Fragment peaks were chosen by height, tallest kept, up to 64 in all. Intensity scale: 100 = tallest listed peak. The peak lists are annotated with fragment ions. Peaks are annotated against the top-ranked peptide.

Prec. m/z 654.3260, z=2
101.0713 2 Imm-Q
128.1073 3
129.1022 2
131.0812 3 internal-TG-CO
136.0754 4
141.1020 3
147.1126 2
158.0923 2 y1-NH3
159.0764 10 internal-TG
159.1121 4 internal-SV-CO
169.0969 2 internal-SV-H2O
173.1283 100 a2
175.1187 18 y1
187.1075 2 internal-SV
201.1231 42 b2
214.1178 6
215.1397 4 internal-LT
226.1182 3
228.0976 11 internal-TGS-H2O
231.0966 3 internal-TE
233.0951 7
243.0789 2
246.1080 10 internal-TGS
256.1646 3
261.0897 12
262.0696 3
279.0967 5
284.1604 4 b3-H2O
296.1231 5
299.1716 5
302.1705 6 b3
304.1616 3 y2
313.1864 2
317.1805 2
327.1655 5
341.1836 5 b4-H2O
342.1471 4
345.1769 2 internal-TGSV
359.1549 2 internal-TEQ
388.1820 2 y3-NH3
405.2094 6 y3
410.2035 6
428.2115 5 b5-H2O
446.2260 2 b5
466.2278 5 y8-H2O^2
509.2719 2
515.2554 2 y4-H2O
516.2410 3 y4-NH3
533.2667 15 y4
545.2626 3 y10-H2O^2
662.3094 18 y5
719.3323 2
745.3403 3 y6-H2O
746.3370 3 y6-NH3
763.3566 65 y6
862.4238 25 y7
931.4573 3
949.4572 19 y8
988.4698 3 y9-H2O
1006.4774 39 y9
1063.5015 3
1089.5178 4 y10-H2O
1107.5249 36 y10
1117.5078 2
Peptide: SLTGSVTEQTER, 99%
Mods: none
Theoretical neutral mass: 1306.6365 Da
Precursor mass error: +0.7 ppm
Cleavages seen: 10 of 11
Precursor neutral mass: 1306.637 Da
Stretches of unproven order: S1-L2

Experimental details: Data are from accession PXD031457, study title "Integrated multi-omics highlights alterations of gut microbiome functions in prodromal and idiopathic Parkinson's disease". Sample conditions: organism: human gut metagenome; material: feces. Protein cleavage by trypsin. Instrument: Q Exactive HF.